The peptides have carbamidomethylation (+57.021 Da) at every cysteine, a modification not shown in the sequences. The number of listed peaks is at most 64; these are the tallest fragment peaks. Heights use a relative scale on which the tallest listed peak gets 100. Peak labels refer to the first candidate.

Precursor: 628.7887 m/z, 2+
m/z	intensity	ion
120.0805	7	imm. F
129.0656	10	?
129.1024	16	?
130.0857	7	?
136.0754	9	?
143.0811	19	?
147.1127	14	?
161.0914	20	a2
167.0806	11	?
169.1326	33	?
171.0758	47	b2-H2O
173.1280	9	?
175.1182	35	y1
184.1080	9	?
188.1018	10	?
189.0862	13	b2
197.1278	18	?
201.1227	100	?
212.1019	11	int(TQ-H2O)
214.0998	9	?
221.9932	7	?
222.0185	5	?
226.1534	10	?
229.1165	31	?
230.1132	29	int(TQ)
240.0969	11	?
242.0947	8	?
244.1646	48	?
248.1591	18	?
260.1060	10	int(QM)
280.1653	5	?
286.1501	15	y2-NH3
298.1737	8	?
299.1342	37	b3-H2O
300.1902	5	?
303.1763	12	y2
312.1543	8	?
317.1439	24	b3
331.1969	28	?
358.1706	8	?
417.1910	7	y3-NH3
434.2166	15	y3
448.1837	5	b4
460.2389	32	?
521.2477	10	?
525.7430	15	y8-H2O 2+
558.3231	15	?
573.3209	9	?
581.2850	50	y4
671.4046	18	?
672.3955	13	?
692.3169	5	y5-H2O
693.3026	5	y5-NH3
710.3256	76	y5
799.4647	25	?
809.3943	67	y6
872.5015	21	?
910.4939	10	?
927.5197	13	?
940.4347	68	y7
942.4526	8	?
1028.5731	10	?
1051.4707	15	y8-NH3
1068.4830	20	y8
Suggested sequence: STQMVEFMQR [very strong]
Modifications: none; Formula: C52H85N15O17S2; Mass error: -4.8 ppm; Matched intensity: 48%; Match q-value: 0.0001; Protein match: Inactive serine/threonine-protein kinase TEX14 (Tex14, Q7M6U3); Position in protein: 137-146; Observed mass: 1255.563 Da
Another precursor seems to contribute: DLTQQINLSPK, charge 2, m/z 628.84; its peaks: 147.1127 [y1]; 229.1165 [b2]; 244.1646 [y2]; 331.1969 [y3]; 558.3231 [y5]; 671.4046 [y6]; 799.4647 [y7]; 927.5197 [y8]; 1028.5731 [y9]

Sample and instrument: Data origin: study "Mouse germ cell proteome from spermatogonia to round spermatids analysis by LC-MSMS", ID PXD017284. Species of origin: Mus musculus. The sample: material: male germ cells; fraction: fraction 3. Proteins were subjected to digestion with trypsin. Data were collected with HCD fragmentation on Q Exactive HF.